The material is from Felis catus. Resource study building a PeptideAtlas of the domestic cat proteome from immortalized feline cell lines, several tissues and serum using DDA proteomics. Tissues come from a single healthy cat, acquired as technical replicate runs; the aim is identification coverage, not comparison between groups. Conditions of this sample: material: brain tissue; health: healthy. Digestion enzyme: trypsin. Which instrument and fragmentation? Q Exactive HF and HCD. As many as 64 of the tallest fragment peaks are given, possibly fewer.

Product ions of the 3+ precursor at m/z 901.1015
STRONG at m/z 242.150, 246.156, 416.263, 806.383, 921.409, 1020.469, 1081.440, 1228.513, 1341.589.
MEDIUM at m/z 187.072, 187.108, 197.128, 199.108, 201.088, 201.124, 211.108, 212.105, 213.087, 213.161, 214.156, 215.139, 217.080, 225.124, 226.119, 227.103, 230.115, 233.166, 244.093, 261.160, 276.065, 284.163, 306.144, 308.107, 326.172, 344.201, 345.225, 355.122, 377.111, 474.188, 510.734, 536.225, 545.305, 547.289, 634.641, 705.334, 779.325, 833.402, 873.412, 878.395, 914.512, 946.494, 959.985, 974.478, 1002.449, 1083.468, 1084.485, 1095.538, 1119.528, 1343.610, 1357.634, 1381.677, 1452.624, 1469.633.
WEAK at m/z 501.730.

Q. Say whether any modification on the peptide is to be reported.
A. Yes. Mods: carbamidomethylation on C15 and carbamidomethylation on C18.

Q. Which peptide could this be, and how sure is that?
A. {"LQTGFTENEVLQIFC[+57.0215]DTC[+57.0215]EAVAR": 0.99}

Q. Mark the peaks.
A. 246.156 (y2) | 345.225 (y3) | 416.263 (y4) | 545.305 (y5) | 705.334 (y6) | 806.383 (y7) | 921.409 (y8) | 1081.440 (y9) | 1228.513 (y10) | 1341.589 (y11) | 242.150 (b2) | 547.289 (b5) | 1020.469 (b9) | 1119.528 (b10) | 1452.624 (y12-NH3) | 225.124 (b2-NH3) | 326.172 (b3-NH3) | 873.412 (b8-H2O) | 1002.449 (b9-H2O) | 214.156 (a2) | 201.088 (internal EA) | 212.105 (internal QT-H2O) | 213.161 (internal VL) | 217.080 (internal DT) | 230.115 (internal QT) | 233.166 (internal IF-CO) | 244.093 (internal EN) | 261.160 (internal IF) | 276.065 (internal C[+57.0215]D) | 306.144 (internal TGF) | 308.107 (internal FC[+57.0215]) | 377.111 (internal C[+57.0215]DT)

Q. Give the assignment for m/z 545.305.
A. That peak, m/z 545.305, is y5: the last 5 residues (EAVAR), charge 1+.